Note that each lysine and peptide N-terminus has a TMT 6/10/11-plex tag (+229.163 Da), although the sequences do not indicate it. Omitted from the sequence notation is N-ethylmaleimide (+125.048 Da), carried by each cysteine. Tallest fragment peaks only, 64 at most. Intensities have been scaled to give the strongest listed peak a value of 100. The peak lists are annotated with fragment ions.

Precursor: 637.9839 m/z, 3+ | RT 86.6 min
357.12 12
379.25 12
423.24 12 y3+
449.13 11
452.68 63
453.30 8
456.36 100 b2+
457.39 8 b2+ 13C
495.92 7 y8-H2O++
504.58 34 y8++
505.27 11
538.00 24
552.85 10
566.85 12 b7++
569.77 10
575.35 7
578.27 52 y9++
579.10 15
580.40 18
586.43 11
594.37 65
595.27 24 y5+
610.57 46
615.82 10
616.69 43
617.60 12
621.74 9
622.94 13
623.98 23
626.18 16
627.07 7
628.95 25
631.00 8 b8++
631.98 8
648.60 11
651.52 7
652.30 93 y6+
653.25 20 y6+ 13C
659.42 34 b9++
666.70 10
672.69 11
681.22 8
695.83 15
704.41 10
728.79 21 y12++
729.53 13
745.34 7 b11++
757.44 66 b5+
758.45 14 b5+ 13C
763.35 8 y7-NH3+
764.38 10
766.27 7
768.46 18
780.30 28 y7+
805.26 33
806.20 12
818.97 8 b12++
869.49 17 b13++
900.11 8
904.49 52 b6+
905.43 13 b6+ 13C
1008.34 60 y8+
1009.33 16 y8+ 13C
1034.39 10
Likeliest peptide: IIPGFM(+15.99)CQGGDFTR - 99%
Chemical formula: C82[13C]4H131N20[15N]O24S2; Monoisotopic mass: 1910.9222 Da; Error: +4.0 ppm; Intensity explained: 52%; Bonds covered: 9 of 13; Protein's organism: Mus musculus; Neutral mass: 1910.930 Da; Residues whose order the peaks leave open: I1-I2, P3-F5, G10-D11

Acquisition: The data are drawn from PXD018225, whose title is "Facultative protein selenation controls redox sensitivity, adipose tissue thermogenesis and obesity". The sample is from Mus musculus. Digest: trypsin. MS/MS on LTQ Orbitrap Velos, fragmentation by CID. The fragment scans are low resolution (about ±0.5 m/z).